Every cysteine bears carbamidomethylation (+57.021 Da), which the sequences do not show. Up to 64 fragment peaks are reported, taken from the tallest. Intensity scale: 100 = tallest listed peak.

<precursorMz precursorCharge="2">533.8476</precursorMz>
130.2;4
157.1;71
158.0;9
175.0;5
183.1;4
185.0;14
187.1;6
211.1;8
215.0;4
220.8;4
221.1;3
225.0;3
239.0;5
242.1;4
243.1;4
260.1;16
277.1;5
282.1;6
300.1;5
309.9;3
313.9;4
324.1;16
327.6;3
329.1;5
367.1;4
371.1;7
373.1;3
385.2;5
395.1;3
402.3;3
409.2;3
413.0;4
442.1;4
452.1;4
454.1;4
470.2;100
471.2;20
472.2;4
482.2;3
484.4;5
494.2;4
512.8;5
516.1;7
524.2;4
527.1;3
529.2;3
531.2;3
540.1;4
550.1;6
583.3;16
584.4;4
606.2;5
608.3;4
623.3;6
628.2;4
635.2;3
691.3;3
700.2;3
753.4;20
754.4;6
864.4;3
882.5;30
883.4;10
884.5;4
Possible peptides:
1. AIEGLIPLLK	confident
Formula: C51H91N11O13
Calculated monoisotopic mass: 1065.6798 Da
Backbone bonds with an ion: 6 of 9
Protein's organism: Trichodesmium erythraeum
Stretches of unproven order: A1-I2, P7-L8, L9-K10
Annotation: 157.1 = a2; 185.0 = b2; 242.1 = y2-H2O; 260.1 = y2; 371.1 = b4; 470.2 = y4; 471.2 = y4 M+1; 583.3 = y5; 584.4 = y5 M+1; 753.4 = y7; 754.4 = y7 M+1; 882.5 = y8; 883.4 = y8 M+1

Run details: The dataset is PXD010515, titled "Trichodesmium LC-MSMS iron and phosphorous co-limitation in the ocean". The sample is from Trichodesmium erythraeum IMS101. Conditions of this sample: strain: IMS101. Protease used: trypsin. Instrument of acquisition: Orbitrap Fusion. The fragment scans are low resolution (about ±0.5 m/z).